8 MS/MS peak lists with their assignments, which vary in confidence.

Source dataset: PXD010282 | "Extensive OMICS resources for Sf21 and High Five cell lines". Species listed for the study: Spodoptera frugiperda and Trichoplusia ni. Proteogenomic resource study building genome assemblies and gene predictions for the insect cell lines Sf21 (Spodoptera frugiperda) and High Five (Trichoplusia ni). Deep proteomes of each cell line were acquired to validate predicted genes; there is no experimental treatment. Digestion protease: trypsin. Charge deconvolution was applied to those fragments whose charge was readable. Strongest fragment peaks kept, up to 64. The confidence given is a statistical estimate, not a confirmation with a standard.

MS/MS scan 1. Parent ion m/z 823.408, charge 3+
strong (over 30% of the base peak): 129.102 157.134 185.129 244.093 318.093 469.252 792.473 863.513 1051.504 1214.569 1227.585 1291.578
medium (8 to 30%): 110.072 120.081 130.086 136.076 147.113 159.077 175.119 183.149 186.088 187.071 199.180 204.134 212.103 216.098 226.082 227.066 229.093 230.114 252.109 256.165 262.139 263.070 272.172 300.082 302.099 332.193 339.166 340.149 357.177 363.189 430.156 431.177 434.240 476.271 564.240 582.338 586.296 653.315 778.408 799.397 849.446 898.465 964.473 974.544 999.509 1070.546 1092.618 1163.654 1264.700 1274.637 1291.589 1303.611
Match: LAANNNALDM(ox)C(cam)TATQAPLLHNAK [almost certain]
Assignments: Imm-H at 110.072, y1-H2O at 129.102, y1-NH3 at 130.086, y1 at 147.113, a2 at 157.134, b2 at 185.129, b3 at 256.165, y3 at 332.193, y4 at 469.252, y5 at 582.338, y7 at 792.473, y8 at 863.513, y9-NH3 at 974.544, y10 at 1092.618, y11 at 1163.654, y12 at 1264.700

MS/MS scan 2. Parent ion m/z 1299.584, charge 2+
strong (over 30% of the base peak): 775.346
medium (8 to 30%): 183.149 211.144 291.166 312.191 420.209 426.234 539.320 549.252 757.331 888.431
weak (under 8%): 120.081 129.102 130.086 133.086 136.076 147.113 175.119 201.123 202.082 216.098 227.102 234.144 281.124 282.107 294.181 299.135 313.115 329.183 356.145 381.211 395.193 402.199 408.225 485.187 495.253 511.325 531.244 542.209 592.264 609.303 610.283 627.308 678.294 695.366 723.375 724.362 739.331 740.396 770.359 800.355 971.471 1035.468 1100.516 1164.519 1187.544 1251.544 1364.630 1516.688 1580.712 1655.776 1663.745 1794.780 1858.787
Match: NSPLTNIMM(ox)SELSEM(ox)IPEEEGSK [more likely than not]; alternatively NSPLTNIM(ox)MSELSEM(ox)IPEEEGSK [less likely]
The fragments leave the site open.
Assignments, assuming the first: y1-H2O at 129.102, y1-NH3 at 130.086, y1 at 147.113, internal PL-CO at 183.149, internal LS at 201.123, b2 at 202.082, internal PL at 211.144, internal TN at 216.098, internal PE at 227.102, y2 at 234.144, b3-H2O at 281.124, b3-NH3 at 282.107, y3 at 291.166, internal PLT-H2O at 294.181, b3 at 299.135, internal PLT at 312.191, internal LTN at 329.183, internal PEE at 356.145, b4-NH3 at 395.193, y4-H2O at 402.199, y4 at 420.209, internal PLTN at 426.234, internal PEEE at 485.187, b5-H2O at 495.253, y5-H2O at 531.244, internal PLTNI at 539.320, internal PEEEG at 542.209, y5 at 549.252, b6-H2O at 609.303, b6-NH3 at 610.283, b6 at 627.308, y6 at 678.294, b7-NH3 at 723.375, b7 at 740.396, y7-H2O at 757.331, y7 at 775.346, y8 at 888.431, y9-CH4SO at 971.471, y9 at 1035.468, y10-CH4SO at 1100.516, y10 at 1164.519, y11-CH4SO at 1187.544, y11 at 1251.544, y12 at 1364.630, y14 at 1580.712, y15-CH4SO at 1663.745, y16-CH4SO at 1794.780, y16 at 1858.787

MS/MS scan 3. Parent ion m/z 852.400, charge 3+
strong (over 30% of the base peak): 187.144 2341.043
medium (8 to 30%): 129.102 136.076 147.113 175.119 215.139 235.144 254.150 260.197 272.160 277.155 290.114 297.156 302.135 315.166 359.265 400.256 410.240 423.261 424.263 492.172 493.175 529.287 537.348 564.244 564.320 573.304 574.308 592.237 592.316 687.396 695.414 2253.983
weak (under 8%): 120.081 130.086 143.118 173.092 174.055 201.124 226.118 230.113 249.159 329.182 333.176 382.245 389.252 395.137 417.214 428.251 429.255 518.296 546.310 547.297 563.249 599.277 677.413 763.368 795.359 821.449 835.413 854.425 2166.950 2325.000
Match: TLSSEDTDLREDDEQGFVENKK [highly likely]
Assignments: Imm-F at 120.081, y1-H2O at 129.102, y1-NH3 at 130.086, y1 at 147.113, a2 at 187.144, b2 at 215.139, y3 at 389.252, y4 at 518.296, y7 at 821.449, b19 at 2166.950, y19 at 2253.983, y20 at 2341.043

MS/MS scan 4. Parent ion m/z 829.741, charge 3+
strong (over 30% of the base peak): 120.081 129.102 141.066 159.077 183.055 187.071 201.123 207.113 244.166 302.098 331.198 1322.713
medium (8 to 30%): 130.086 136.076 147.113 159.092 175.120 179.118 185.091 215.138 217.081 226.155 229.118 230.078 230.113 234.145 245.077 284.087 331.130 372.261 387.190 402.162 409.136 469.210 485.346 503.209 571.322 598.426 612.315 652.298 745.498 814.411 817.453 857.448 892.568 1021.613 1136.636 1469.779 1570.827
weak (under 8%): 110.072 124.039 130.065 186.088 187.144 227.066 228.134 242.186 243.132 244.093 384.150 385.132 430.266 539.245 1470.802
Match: GEDLTTDNATFWDEFFLLKPK [almost certain]
Assignments: Imm-F at 120.081, y1-H2O at 129.102, y1-NH3 at 130.086, y1 at 147.113, a2 at 159.077, Imm-W at 159.092, internal NA at 186.088, b2 at 187.071, internal LT-CO at 187.144, internal DL-CO at 201.123, internal LT at 215.138, internal TD at 217.081, y2-H2O at 226.155, internal ED-H2O at 227.066, internal DL at 229.118, internal DN at 230.078, internal LK at 242.186, y2 at 244.166, internal ED at 245.077, b3-H2O at 284.087, b3 at 302.098, y3 at 372.261, internal TDNA at 402.162, y4 at 485.346, y5 at 598.426, y6 at 745.498, y7 at 892.568, y8 at 1021.613, y9 at 1136.636, y10 at 1322.713, y11 at 1469.779, y12 at 1570.827

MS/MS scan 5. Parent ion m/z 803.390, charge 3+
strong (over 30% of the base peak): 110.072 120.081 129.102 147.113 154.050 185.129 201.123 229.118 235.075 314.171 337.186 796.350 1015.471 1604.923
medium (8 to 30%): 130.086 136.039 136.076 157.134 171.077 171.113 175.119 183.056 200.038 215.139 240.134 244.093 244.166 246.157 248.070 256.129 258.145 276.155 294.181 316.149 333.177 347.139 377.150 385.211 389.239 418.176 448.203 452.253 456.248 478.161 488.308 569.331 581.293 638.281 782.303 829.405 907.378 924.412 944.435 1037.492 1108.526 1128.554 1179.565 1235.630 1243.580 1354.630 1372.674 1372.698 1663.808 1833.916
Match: VESC(cam)VAVAGYHNGNFLSDVIEK [highly likely]
Assignments: Imm-H at 110.072, Imm-F at 120.081, y1-H2O at 129.102, y1-NH3 at 130.086, Imm-Y at 136.076, y1 at 147.113, a2 at 201.123, b2 at 229.118, y2-H2O at 258.145, y2 at 276.155, b3 at 316.149, internal SC(cam)V at 347.139, y3 at 389.239, internal SC(cam)VA at 418.176, y4 at 488.308, y11 at 1235.630, y12 at 1372.674, y15 at 1663.808, y17 at 1833.916

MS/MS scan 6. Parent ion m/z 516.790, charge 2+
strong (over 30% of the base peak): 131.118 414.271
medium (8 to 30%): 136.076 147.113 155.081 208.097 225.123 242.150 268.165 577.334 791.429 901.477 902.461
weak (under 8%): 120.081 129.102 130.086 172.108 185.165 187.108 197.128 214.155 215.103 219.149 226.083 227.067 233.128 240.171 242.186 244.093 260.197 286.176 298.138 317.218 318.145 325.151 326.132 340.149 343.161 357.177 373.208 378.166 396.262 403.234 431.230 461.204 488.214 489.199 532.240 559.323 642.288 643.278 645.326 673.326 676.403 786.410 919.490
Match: LQDVYPGLK [almost certain]
Assignments: y1-H2O at 129.102, y1-NH3 at 130.086, Imm-Y at 136.076, y1 at 147.113, internal PG at 155.081, internal DV-CO at 187.108, a2 at 214.155, internal DV at 215.103, b2-NH3 at 225.123, b2 at 242.150, y2-H2O at 242.186, internal QD at 244.093, y2 at 260.197, internal PGL at 268.165, y3 at 317.218, internal YPG at 318.145, b3-NH3 at 340.149, internal QDV at 343.161, b3 at 357.177, internal DVY at 378.166, y4-H2O at 396.262, y4 at 414.271, internal YPGL at 431.230, y5 at 577.334, y6 at 676.403, y7 at 791.429, y8-H2O at 901.477, y8-NH3 at 902.461, y8 at 919.490

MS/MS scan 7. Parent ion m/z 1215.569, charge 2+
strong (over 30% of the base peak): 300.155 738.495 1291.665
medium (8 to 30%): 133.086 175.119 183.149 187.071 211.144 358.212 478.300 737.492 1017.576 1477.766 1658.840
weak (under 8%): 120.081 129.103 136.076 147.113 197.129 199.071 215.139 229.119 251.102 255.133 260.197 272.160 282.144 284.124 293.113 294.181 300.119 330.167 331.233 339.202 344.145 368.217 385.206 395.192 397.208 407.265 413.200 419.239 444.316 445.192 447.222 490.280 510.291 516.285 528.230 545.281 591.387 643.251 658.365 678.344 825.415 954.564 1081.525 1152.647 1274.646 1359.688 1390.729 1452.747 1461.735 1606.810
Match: ESTLDDYESVPIQQFGMAMLR [almost certain]
Assignments: Imm-F at 120.081, Imm-Y at 136.076, y1 at 175.119, b2-H2O at 199.071, b3-H2O at 300.119, internal TLD at 330.167, internal PIQ at 339.202, internal LDD at 344.145, b4-H2O at 413.200, y3 at 419.239, internal TLDD at 445.192, y4 at 490.280, b5-H2O at 528.230, b6-H2O at 643.251, y6 at 678.344, y7 at 825.415, y9 at 1081.525, y11-NH3 at 1274.646, y11 at 1291.665, y12 at 1390.729, y13 at 1477.766, y14 at 1606.810

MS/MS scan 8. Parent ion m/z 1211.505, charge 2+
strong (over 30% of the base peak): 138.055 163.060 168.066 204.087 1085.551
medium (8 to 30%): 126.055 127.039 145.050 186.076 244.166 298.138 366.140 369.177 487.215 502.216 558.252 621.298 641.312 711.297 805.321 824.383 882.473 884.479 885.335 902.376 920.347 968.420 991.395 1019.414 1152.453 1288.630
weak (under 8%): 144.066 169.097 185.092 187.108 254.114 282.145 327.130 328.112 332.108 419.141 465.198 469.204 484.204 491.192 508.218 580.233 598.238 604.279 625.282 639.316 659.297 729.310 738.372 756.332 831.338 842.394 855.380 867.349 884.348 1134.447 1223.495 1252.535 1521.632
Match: ENTPSSSQAPAEAPTTSDSTDDVD [about even]
Assignments: b3-H2O at 327.130, b3-NH3 at 328.112, b6-H2O at 598.238, b8 at 831.338, b9 at 902.376, y11-H2O at 1134.447, y11 at 1152.453, y12 at 1223.495, b13-H2O at 1252.535